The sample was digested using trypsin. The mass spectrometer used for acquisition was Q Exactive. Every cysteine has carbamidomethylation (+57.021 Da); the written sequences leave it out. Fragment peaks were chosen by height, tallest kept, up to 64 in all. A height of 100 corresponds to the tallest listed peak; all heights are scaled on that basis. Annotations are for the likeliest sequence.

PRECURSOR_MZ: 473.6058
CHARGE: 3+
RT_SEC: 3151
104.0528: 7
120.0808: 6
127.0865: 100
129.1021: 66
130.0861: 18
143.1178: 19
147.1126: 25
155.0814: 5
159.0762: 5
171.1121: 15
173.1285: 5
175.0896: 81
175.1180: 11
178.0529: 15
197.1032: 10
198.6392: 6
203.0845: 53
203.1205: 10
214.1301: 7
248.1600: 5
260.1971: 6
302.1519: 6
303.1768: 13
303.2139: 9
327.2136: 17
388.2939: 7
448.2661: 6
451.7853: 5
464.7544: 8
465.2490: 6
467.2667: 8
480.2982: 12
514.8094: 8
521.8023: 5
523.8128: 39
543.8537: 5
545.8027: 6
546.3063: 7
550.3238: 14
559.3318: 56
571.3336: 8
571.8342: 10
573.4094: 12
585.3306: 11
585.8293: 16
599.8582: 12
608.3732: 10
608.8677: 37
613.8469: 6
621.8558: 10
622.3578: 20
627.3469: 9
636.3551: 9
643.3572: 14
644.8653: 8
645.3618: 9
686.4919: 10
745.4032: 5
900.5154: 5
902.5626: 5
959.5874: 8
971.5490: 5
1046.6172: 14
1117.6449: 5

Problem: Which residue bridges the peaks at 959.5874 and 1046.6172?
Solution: The step is 87.0298; serine (S) has residue mass 87.0320 and matches it.

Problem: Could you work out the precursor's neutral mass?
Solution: Result 1417.796 Da; calc: (m/z − 1.00728) × 3.

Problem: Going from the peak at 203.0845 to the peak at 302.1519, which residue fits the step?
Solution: They sit 99.0674 apart, and that matches valine (V) (residue mass 99.0684).

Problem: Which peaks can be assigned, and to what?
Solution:
Imm-M	104.05
y1-H2O	129.10
y1-NH3	130.09
int(VA-CO)	143.12
y1	147.11
int(AS)	159.08
int(VA)	171.11
a2	175.09
b2	203.08
y2	260.20
b3	302.15
y3	388.29
y8^2	451.79
y9^2	480.30
y10-H2O^2	514.81
y10^2	523.81
y11-H2O^2	550.32
y11^2	559.33
y5	573.41
y12-H2O^2	599.86
y12^2	608.87
y6	686.49
y8	902.56
y9	959.59
y10	1046.62
y11	1117.64

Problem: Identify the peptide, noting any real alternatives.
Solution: AMVASGSELGKKLK, very high, 99%